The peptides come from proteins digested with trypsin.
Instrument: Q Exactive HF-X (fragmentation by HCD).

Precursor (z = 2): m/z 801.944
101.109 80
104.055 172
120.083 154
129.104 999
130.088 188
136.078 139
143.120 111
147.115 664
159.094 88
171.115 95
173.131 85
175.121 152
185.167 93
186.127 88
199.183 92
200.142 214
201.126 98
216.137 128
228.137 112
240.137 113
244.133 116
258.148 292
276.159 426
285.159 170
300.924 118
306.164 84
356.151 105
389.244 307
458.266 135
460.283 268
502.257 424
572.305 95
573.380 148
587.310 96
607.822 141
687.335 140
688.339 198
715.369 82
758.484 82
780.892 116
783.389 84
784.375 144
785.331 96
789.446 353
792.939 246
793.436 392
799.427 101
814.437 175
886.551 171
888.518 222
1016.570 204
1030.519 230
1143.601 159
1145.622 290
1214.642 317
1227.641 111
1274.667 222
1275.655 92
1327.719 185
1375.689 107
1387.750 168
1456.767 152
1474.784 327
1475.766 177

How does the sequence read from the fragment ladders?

At charge 2+, a precursor m/z of 801.944 gives a neutral mass of 1601.873 Da.

Series: y; read from: C-terminus; start: water plus a proton (19.018):
y1 147.115: +128.097 = K
y2 276.159: +129.044 = E
y3 389.244: +113.085 = L/I
y4 460.283: +71.039 = A
y? 789.446: +329.163 = a gap, not read here
y? 888.518: +99.072 = V
y? 1016.570: +128.052 = Q
y? 1145.622: +129.052 = E
y? 1274.667: +129.045 = E
y? 1387.750: +113.083 = L/I
y? 1474.784: +87.034 = S
Last y -> MH+ (whole peptide): 128.10 = K

b ladder as read from the N-terminus, with a proton (1.007) as the base:
b2 216.137: +215.130 = possibly K + S (order not shown)
b4 458.266: +242.129 = possibly E + L/I, or K + N (order not shown)
b5 587.310: +129.044 = E
b6 715.369: +128.059 = Q
b7 814.437: +99.068 = V
b9 1030.519: +216.082 = possibly C + L/I, or D + T, or E + S (order not shown)
b10 1143.601: +113.082 = L/I
b11 1214.642: +71.041 = A
b12 1327.719: +113.077 = L/I
b13 1456.767: +129.048 = E
Final b -> MH+ less water: 128.10 = K

These singly charged ions give only part of the sequence: KSLEEQV[216.082 Da]LALEK. Leu and Ile weigh the same, so both are written L.

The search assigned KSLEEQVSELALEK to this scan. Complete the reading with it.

The gap of 216.082 is SE, calculated 216.075.
Its calculated mass is 1601.851 Da, and the precursor gives 1601.873.

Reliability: 99%
Peaks accounted for:
147.115 → y1 +K
276.159 → y2 +E
389.244 → y3 +L
460.283 → y4 +A
789.446 → y7 +SEL
888.518 → y8 +V
1016.570 → y9 +Q
1145.622 → y10 +E
1274.667 → y11 +E
1387.750 → y12 +L
1474.784 → y13 +S
216.137 → b2 +KS
458.266 → b4 +LE
587.310 → b5 +E
715.369 → b6 +Q
814.437 → b7 +V
1030.519 → b9 +SE
1143.601 → b10 +L
572.305 → b10(2+)
1214.642 → b11 +A
607.822 → b11(2+)
1327.719 → b12 +L
1456.767 → b13 +E
129.104 → y1-18
130.088 → y1-17
258.148 → y2-18
101.109 → a1
792.939 → parent-18(2+)
793.436 → parent-17(2+)
173.131 → internal SL-28
200.142 → internal QV-28
201.126 → internal SL
228.137 → internal QV